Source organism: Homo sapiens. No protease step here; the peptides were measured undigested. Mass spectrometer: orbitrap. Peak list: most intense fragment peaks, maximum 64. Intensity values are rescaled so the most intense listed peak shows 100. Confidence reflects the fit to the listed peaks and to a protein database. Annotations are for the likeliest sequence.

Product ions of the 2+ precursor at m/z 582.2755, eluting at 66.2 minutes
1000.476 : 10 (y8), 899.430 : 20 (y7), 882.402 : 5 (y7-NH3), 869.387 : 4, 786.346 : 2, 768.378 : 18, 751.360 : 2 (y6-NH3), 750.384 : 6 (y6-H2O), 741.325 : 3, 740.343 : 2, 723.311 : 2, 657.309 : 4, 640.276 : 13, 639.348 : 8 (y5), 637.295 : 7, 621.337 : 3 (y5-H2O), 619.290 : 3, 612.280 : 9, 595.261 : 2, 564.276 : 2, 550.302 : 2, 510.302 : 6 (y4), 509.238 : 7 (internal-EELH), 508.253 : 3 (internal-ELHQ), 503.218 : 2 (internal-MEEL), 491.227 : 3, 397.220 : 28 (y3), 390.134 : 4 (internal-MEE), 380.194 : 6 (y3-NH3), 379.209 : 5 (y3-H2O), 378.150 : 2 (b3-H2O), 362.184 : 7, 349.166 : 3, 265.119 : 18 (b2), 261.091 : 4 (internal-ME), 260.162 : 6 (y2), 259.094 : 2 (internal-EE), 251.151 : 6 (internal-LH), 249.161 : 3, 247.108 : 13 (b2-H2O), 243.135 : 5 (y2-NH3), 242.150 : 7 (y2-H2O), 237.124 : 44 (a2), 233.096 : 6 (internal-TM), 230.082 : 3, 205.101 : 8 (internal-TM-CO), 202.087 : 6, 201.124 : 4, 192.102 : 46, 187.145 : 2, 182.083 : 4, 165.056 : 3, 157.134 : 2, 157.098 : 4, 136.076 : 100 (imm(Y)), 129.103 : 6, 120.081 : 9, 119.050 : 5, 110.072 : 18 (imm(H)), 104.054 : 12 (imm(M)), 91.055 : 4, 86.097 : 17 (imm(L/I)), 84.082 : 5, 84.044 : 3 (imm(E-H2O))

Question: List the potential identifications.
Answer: YTMEELHQL
Estimated probability: 99%
Alternatives: none found

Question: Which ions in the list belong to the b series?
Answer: b2.

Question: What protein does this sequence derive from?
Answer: Nuclear receptor ROR-beta (RORB, Q92753), residues 240 to 248.